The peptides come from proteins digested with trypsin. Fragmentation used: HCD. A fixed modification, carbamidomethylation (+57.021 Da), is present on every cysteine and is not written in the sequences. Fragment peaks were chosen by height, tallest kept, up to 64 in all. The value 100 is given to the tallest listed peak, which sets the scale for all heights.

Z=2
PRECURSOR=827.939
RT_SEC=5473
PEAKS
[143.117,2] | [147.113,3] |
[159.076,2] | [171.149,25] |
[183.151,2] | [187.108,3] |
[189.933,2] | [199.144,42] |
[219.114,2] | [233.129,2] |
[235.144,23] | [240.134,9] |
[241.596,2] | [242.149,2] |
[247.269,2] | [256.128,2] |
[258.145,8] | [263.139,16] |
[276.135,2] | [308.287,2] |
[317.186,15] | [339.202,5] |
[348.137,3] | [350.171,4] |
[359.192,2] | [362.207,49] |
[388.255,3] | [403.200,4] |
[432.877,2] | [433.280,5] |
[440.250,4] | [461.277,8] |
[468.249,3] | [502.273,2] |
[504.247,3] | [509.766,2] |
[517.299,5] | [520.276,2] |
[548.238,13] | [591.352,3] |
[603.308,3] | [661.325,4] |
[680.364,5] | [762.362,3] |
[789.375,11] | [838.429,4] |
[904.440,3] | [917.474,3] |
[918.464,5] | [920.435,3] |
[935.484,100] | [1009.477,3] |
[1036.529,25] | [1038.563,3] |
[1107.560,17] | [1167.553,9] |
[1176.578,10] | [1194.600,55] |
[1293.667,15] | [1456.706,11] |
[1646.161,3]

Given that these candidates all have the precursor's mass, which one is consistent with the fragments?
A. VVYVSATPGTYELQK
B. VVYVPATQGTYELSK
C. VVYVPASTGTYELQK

Option A. How many b and y ions does each candidate match? 14 for A, 7 for B and 11 for C.

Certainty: secure, 99%
Peak assignments:
m/z 147.113: y1
m/z 388.255: y3
m/z 517.299: y4
m/z 680.364: y5
m/z 838.429: y7
m/z 935.484: y8
m/z 468.249: y8²⁺
m/z 1036.529: y9
m/z 1107.560: y10
m/z 1194.600: y11
m/z 1293.667: y12
m/z 199.144: b2
m/z 362.207: b3
m/z 461.277: b4
m/z 258.145: y2-NH3
m/z 917.474: y8-H2O
m/z 918.464: y8-NH3
m/z 509.766: y9-H2O²⁺
m/z 1176.578: y11-H2O
m/z 171.149: a2
m/z 433.280: a4
m/z 159.076: int. SA
m/z 187.108: int. VS
m/z 235.144: int. VY-CO
m/z 242.149: int. LQ
m/z 256.128: int. TPG
m/z 263.139: int. VY
m/z 350.171: int. YVS
m/z 359.192: int. VSAT
m/z 548.238: int. PGTYE